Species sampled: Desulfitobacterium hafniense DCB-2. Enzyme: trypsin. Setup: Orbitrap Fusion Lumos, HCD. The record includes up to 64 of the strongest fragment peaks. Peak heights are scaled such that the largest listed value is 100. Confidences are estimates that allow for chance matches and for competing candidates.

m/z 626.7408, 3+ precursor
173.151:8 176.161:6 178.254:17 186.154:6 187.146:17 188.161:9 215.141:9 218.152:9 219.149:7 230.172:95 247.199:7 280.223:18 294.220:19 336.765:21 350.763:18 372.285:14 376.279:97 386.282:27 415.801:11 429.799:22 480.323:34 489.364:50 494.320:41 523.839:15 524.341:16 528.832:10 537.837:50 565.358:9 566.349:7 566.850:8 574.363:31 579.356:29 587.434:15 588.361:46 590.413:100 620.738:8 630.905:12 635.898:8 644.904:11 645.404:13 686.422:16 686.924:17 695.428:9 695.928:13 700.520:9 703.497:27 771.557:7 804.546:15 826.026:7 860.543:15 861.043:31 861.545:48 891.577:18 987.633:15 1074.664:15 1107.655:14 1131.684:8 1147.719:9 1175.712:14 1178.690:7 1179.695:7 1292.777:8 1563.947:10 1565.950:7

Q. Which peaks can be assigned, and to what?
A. 187.15 (internal-TI-CO); 215.14 (internal-TI); 230.17 (whole tag); 294.22 (b1^2); 350.76 (b2^2); 376.28 (y1); 386.28 (b3^2); 429.80 (b4^2); 489.36 (y2); 494.32 (b5^2); 528.83 (b6-H2O^2); 537.84 (b6^2); 579.36 (b7-H2O^2); 587.43 (b1); 588.36 (b7^2); 590.41 (y3); 620.74 (prec-H2O^3); 635.90 (b8-H2O^2); 644.90 (b8^2); 645.40 (b8^2 iso1); 686.42 (b9-H2O^2); 686.92 (b9-H2O^2 iso1); 695.43 (b9^2); 695.93 (b9^2 iso1); 700.52 (b2); 703.50 (y4); 771.56 (b3); 804.55 (y5); 891.58 (y6); 987.63 (b5); 1074.66 (b6); 1107.66 (y8); 1147.72 (a7); 1175.71 (b7); 1178.69 (y9); 1179.70 (y9 iso1)

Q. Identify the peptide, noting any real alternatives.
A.
#1 (+229.16)-K(+229.16)LASESTITLK(+229.16) [near certain, 99%]

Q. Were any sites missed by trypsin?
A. 1; cleavage was missed after K1.

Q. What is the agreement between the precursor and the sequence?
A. That is an error of +10.6 ppm, since the calculated m/z is 626.7341.

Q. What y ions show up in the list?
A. y1, y2, y3, y4, y5, y6, y8 and y9.

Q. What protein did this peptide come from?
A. Transcriptional regulator, LysR family (Dhaf_4911, B8G0G9), residues 177 to 187.